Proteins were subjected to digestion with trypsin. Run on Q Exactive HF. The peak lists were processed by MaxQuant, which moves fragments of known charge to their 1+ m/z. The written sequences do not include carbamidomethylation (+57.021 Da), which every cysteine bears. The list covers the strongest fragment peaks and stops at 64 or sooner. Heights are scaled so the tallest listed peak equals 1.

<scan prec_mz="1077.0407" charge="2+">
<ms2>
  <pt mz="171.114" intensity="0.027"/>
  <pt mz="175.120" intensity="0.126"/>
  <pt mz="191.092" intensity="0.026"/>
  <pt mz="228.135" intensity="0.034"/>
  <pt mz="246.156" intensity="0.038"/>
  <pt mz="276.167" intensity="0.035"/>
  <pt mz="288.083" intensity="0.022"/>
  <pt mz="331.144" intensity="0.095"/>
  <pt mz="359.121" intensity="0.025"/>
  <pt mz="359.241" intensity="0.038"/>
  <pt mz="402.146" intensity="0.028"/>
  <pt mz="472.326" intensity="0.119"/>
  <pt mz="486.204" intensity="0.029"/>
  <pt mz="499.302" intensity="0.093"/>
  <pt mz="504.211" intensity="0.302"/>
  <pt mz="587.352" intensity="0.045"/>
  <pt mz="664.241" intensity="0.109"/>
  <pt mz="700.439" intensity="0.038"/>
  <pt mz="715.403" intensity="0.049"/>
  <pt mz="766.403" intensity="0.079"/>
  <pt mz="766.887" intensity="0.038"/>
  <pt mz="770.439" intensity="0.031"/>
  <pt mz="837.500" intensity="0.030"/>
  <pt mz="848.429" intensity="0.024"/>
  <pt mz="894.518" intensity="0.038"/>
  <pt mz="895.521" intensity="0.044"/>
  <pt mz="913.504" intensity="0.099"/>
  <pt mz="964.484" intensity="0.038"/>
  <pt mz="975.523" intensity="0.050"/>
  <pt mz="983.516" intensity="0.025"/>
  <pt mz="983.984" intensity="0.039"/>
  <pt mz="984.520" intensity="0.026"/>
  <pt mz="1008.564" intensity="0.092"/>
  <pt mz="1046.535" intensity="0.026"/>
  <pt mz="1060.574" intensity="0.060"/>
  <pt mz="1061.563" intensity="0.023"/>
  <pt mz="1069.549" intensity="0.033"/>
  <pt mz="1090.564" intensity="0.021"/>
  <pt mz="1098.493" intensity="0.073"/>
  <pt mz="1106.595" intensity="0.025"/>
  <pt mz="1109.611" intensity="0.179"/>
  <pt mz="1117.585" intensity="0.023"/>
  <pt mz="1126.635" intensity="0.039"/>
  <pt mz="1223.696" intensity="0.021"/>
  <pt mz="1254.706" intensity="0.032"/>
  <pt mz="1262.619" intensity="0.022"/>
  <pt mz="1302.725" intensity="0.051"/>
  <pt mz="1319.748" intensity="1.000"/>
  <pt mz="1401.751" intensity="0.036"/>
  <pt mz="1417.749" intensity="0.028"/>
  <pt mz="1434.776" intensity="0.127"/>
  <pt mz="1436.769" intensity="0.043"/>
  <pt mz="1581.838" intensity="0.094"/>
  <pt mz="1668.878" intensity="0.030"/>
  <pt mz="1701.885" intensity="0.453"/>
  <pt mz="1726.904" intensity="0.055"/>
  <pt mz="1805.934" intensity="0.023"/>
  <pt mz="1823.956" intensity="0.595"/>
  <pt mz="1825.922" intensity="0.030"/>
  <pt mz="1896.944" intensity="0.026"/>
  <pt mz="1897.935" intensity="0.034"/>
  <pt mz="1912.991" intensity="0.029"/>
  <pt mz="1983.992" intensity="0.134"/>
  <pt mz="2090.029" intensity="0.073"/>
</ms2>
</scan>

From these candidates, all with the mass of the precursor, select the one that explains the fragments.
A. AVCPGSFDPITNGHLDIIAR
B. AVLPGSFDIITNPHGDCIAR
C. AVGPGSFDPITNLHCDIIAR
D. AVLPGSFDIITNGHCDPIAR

The answer is AVCPGSFDPITNGHLDIIAR, option A. The number of matched b and y ions is 16 for A, 4 for B, 7 for C and 4 for D.

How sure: 99%
Annotation: 171.11 (b2), 175.12 (y1), 246.16 (y2), 331.14 (b3), 359.24 (y3), 402.15 (int(CPGS)), 472.33 (y4), 504.21 (int(PGSFD)), 587.35 (y5), 700.44 (y6), 837.50 (y7), 894.52 (y8), 1008.56 (y9), 1109.61 (y10), 1302.73 (y12-17), 1319.75 (y12), 1417.75 (y13-17), 1434.78 (y13), 1581.84 (y14), 1668.88 (y15), 1805.93 (y17-17)